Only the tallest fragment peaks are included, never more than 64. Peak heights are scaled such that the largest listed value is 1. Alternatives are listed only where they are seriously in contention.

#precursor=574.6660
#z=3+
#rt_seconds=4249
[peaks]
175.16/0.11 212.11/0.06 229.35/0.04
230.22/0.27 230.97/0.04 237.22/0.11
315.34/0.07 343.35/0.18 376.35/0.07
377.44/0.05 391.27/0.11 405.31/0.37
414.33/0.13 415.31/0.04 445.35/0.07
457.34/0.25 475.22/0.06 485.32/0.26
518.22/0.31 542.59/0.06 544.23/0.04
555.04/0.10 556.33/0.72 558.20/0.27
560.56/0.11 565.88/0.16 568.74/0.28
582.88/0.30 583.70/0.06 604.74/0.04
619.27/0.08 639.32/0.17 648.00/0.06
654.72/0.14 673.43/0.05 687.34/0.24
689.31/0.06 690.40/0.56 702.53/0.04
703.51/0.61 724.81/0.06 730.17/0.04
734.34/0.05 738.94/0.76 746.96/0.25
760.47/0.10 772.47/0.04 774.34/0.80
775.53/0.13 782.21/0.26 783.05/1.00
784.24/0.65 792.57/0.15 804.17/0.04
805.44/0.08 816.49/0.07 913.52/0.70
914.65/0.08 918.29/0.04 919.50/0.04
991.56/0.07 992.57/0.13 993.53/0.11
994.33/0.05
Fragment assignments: y1+ (175.16), y5+ (558.20), y6+ (687.34), y7+ (816.49), y8+ (913.52), y11++ (619.27), y12++ (654.72), y13++ (690.40), b1+ (343.35), b2+ (414.33), b3+ (485.32), b4+ (556.33), b6++ (405.31), b8++ (518.22), b9++ (582.88), b10++ (639.32), b11++ (703.51), b12++ (738.94), b13++ (774.34), b6-NH3+ (792.57), a1+ (315.34), a3+ or y8++ (457.34), p-H2O+++ (568.74), b2+ isotope (415.31), y8+ isotope (914.65)
Call: [+229.1629]-LAAAPRPEELQAAR
Certainty: 99%
Mods: a TMT 6/10/11-plex tag on the N-terminus
Matched intensity: 62%
Source protein: Uncharacterized protein (PAPYR_6897, A0ABQ8UGV2)
Residues: 1597-1610
Protein's organism: Paratrimastix pyriformis
Observed mass: 1720.976 Da
Residues the ladder does not order: P5-R6

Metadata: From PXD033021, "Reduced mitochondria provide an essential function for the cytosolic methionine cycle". Taxon: Paratrimastix pyriformis. Experimental condition: material: cells; tmt channels: differential centrifugation subcellular fractions (LOPIT). Peptides were produced with trypsin as the protease. Acquisition: CID on Orbitrap Fusion. Low-resolution MS/MS; allow 0.5 m/z on fragment masses.